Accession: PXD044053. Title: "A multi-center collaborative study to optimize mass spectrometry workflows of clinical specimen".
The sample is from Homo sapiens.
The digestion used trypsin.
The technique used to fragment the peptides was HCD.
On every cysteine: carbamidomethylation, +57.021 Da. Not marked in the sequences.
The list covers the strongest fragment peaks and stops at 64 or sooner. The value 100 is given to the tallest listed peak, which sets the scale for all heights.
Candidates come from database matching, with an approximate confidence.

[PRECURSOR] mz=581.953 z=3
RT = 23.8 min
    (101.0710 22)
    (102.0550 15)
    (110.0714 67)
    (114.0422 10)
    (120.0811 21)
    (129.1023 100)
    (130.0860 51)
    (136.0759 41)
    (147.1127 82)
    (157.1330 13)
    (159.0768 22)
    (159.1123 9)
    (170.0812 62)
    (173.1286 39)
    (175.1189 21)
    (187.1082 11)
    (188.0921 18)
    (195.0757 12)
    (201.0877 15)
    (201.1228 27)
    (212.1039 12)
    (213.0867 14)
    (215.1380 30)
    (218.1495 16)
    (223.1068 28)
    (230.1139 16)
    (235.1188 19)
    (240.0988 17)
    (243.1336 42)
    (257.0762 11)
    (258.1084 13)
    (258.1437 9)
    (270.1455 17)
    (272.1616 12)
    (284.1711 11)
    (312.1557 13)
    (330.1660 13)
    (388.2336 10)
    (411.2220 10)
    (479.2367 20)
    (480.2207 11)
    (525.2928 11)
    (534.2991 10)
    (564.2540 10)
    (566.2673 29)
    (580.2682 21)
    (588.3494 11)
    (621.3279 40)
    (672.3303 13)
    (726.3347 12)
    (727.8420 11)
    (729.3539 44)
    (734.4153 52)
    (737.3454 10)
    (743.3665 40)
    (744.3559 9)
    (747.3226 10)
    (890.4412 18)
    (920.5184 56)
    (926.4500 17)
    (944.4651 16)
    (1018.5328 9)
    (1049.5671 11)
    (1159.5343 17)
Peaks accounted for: no assignments
Hits: not identified